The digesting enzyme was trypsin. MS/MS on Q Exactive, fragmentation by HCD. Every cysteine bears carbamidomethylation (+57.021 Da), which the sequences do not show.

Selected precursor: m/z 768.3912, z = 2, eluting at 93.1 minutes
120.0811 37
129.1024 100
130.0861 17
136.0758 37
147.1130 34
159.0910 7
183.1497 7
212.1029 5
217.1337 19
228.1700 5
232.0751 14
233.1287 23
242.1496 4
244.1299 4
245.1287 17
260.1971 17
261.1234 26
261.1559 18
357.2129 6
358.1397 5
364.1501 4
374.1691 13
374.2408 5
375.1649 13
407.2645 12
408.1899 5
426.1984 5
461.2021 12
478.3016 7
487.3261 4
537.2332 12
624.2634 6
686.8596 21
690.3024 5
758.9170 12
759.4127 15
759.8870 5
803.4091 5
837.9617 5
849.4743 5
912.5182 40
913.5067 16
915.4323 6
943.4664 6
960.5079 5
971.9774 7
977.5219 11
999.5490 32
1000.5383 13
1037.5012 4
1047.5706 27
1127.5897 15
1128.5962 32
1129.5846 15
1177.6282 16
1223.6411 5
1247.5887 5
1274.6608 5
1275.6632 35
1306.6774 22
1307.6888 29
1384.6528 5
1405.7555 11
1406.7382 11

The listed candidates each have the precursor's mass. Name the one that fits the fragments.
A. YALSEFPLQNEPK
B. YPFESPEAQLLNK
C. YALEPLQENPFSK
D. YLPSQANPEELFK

Choose B, YPFESPEAQLLNK.

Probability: 0.99
Annotated peaks: 120.0811 is Imm-F; 129.1024 is y1-H2O; 130.0861 is y1-NH3; 136.0758 is Imm-Y; 147.1130 is y1; 217.1337 is int(PF-CO); 233.1287 is a2; 242.1496 is int(QL); 244.1299 is y2-NH3; 245.1287 is int(PF); 261.1234 is b2; 261.1559 is y2; 357.2129 is y3-NH3; 364.1501 is int(FES); 374.1691 is int(PFE); 374.2408 is y3; 408.1899 is b3; 426.1984 is int(PEAQ); 461.2021 is int(PFES); 487.3261 is y4; 537.2332 is b4; 624.2634 is b5; 686.8596 is y12^2+; 759.8870 is precursor-NH3^2+; 912.5182 is y8; 999.5490 is y9; 1128.5962 is y10; 1275.6632 is y11
Probably co-isolated: KVESLQEEIAFLK/2 at m/z 767.43, with 228.1700 is b2; 260.1971 is y2; 407.2645 is y3; 478.3016 is y4; 849.4743 is y7; 1127.5897 is b10; 1274.6608 is b11; 1405.7555 is y12